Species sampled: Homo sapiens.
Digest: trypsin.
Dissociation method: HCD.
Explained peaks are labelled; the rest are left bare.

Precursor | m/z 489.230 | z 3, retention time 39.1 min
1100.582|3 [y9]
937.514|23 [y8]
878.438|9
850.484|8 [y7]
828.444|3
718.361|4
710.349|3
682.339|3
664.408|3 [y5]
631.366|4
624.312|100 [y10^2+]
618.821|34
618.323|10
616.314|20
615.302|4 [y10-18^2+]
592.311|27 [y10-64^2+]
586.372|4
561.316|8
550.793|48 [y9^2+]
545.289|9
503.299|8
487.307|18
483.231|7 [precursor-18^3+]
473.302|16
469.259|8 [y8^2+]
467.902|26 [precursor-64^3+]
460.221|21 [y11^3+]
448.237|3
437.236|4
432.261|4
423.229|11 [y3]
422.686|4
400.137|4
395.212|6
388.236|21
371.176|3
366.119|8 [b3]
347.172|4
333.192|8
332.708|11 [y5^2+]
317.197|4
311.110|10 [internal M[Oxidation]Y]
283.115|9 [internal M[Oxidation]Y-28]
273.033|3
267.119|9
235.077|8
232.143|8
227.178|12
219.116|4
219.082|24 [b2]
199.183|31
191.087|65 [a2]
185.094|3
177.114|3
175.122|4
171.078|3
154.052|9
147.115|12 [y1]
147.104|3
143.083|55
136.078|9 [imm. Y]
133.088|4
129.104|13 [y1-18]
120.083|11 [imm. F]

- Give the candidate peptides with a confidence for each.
  SMM[Oxidation]YSGELKFEK
Confidence in the match: 85%
Not ruled out: SM[Oxidation]MYSGELKFEK, 10%
The peaks do not settle the modification site.